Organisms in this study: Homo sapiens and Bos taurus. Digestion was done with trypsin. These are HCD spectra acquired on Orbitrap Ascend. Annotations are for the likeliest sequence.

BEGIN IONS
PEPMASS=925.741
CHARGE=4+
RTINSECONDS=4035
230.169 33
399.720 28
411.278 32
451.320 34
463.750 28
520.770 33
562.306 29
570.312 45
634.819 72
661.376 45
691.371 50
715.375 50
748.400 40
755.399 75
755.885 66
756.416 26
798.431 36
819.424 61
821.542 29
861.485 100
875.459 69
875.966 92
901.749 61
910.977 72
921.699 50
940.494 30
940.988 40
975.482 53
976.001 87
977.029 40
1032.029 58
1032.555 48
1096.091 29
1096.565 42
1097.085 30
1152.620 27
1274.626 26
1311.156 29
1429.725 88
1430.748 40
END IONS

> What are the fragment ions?
875.966 b13 2+
976.001 b15 2+
755.399 b11 2+
910.977 y14 2+
634.819 b9 2+
875.459 y13 2+
819.424 b12 2+
1032.029 y16 2+
975.482 y15 2+
691.371 b10 2+
661.376 b3
570.312 b8 2+
940.988 b14 2+ isotope
798.431 b4
451.320 y1
520.770 b7 2+
411.278 y4 2+
940.494 b14 2+
562.306 b2
821.542 y4
1096.091 y17 2+
399.720 b4 2+
463.750 b5 2+

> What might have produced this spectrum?
(+304.21)-EQVHQGGVELQQLEAGLQEAGEEDTRLK(+304.21)
Confidence: 90%

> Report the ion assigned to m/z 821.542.
The peak at m/z 821.542 is the ion y4, which here means the last 4 residues (TRLK), charge 1+.